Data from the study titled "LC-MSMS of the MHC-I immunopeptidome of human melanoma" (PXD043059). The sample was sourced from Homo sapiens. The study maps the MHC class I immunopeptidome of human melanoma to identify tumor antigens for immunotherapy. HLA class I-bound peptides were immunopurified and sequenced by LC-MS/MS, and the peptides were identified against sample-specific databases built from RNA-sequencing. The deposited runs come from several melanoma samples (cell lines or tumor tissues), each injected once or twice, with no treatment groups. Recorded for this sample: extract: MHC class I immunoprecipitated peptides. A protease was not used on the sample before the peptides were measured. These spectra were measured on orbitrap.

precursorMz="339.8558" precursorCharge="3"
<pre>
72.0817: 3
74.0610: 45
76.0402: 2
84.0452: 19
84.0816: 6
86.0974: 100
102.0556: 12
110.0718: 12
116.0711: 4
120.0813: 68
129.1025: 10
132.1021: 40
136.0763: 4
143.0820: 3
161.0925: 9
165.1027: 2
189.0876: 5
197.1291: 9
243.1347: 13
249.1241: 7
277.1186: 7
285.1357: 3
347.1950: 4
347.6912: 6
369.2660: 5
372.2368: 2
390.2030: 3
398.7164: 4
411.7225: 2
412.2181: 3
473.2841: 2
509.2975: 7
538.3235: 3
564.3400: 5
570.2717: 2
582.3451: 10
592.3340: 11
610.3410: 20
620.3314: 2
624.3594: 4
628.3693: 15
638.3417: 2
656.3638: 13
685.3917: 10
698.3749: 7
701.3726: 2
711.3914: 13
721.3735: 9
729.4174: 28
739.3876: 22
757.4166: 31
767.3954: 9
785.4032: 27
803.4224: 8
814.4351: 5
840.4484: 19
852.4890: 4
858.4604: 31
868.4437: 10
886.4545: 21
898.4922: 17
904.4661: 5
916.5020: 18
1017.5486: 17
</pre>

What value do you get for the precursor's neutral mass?
1016.546 Da, which is the difference m/z − 1.00728 multiplied by 3.

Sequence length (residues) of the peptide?
Length: 8 residues.

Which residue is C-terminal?
That is leucine or isoleucine (L/I).

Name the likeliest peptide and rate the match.
TSKRHFEL [99%]

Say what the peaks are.
132.10 y1+ | 701.37 y5+ | 916.50 y7+ | 189.09 b2+ | 473.28 b4+ | 610.34 b5+ | 757.42 b6+ | 886.45 b7+ | 243.13 y2-H2O+ | 390.20 y3-H2O+ | 898.49 y7-H2O+ | 592.33 b5-H2O+ | 868.44 b7-H2O+ | 74.06 a1+ | 161.09 a2+ | 582.35 a5+ | 729.42 a6+ | 858.46 a7+ | 1017.55 prec+ | 249.12 internal FE-CO | 277.12 internal FE | 285.14 internal HF | 372.24 internal SKR | 509.30 internal SKRH | 84.05 immonium E-H2O | 84.08 immonium K-NH3 | 86.10 immonium L/I | 102.06 immonium E | 110.07 immonium H | 120.08 immonium F